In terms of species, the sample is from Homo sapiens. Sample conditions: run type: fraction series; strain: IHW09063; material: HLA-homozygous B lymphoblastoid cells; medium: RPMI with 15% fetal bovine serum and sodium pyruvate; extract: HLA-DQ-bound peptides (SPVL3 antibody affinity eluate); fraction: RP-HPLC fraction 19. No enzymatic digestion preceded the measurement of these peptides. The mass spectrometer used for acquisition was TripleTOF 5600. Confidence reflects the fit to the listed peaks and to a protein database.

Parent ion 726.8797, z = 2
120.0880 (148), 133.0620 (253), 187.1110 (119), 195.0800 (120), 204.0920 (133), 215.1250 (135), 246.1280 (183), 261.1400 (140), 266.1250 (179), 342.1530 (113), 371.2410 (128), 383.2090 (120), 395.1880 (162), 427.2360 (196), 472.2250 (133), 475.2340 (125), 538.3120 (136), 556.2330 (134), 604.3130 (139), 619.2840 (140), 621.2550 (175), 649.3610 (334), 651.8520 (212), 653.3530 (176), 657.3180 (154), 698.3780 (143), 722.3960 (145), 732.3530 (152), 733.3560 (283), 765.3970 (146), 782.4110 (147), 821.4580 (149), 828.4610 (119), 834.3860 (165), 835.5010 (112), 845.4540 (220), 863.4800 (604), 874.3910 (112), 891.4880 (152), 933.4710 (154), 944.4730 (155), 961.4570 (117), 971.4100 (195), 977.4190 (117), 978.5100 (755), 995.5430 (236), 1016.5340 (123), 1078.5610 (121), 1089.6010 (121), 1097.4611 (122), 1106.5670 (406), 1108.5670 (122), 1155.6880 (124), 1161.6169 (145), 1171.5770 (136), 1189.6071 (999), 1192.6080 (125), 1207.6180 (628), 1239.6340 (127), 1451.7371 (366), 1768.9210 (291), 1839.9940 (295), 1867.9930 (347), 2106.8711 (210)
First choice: NVGLHQTLDQTLN - 0.99
Modified residues: none; Monoisotopic mass: 1451.7369 Da; Mass error: +5.5 ppm; Bond coverage: 6 of 12; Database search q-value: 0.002; From protein: Tropomyosin alpha-4 chain (TPM4, P67936); Taxon: Homo sapiens; Order not shown by the fragments: N1-V2, G3-L8
Assigned peaks: {"b11-H2O": 1189.6071, "b9": 978.5100, "b11": 1207.6180, "b8": 863.4800, "b10": 1106.5670, "y1": 133.0620, "b12-H2O^2": 651.8520, "internal HQ": 266.1250, "b11^2": 604.3130, "y11": 1239.6340, "a10": 1078.5610}